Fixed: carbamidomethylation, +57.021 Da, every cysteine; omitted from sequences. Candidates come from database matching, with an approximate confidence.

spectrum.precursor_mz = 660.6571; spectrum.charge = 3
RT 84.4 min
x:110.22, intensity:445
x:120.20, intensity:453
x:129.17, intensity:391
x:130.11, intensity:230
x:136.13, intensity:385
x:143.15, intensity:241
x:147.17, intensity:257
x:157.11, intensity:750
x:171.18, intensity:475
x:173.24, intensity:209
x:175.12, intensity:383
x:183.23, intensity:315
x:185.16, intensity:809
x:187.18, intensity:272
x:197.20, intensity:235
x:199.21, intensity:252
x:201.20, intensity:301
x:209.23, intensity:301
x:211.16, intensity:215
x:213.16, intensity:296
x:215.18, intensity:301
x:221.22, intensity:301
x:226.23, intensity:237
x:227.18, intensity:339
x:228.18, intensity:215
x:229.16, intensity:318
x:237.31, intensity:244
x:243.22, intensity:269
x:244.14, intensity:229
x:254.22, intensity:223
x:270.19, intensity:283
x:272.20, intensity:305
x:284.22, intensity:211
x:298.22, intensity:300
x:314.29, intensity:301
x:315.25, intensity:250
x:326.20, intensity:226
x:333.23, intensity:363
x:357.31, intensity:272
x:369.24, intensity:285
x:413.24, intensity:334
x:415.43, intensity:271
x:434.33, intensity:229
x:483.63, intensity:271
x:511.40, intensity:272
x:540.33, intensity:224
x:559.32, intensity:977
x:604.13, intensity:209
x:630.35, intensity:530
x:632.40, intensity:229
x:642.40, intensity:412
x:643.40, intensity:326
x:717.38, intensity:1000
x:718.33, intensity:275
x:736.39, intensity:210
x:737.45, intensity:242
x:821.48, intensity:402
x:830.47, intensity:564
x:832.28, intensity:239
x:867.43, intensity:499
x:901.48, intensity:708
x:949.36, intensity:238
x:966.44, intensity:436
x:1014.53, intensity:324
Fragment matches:
120.20 → immonium F
129.17 → y1-H2O
147.17 → y1
221.22 → a2
333.23 → y3
434.33 → b8 2+
483.63 → b9 2+
540.33 → b10 2+
559.32 → y5
630.35 → y6
632.40 → b12 2+
717.38 → y7
736.39 → b7
830.47 → y8
867.43 → b8
901.48 → y9
966.44 → b9
1014.53 → y10
Peptide candidates:
1. TFNCGVGMVIALSAPEADK, high, 99%
Mods: only the fixed ones | Formula: C85H138N22O28S2 | Theoretical neutral mass: 1978.9492 Da | Cleavages seen: 10 of 18 | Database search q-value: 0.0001 | Measured neutral mass: 1978.949 Da | Order not shown by the fragments: T1-G7, P15-E16, A17-D18

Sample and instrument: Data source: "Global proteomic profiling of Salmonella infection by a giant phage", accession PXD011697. The material is from Salmonella phage SPN3US. Recorded for this sample: material: cells; medium: M9CA medium with glucose. enzyme=trypsin. Spectrometer: Orbitrap Fusion Lumos. Fragments were measured at unit resolution, so match them within 0.5 m/z.